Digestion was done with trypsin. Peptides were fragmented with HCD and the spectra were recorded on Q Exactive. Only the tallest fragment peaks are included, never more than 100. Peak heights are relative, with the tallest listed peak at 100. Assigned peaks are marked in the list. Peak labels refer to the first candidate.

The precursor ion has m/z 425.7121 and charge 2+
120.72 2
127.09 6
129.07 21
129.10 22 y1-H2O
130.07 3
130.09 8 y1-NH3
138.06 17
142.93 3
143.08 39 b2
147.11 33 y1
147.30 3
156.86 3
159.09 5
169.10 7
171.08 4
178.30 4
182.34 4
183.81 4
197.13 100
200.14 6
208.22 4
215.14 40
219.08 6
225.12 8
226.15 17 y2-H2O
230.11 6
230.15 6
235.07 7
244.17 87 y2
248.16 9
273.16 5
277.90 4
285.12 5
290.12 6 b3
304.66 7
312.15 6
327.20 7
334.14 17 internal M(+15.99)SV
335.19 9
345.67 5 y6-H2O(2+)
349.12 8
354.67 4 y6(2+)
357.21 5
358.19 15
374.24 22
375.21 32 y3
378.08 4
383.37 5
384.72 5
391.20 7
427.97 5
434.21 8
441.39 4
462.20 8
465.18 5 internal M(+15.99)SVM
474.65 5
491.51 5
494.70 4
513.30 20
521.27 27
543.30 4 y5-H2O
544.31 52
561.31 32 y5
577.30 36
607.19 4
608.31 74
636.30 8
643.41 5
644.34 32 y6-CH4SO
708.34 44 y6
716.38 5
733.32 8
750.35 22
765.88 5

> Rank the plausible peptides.
AAM(+15.99)SVMPK
Certainty: 0.95

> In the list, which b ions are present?
b2 and b3.

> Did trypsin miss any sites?
No missed cleavages.

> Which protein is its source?
Ketoreductase domain-containing protein (THSYN_19515, A0A2K8UBJ6), residues 171 to 178.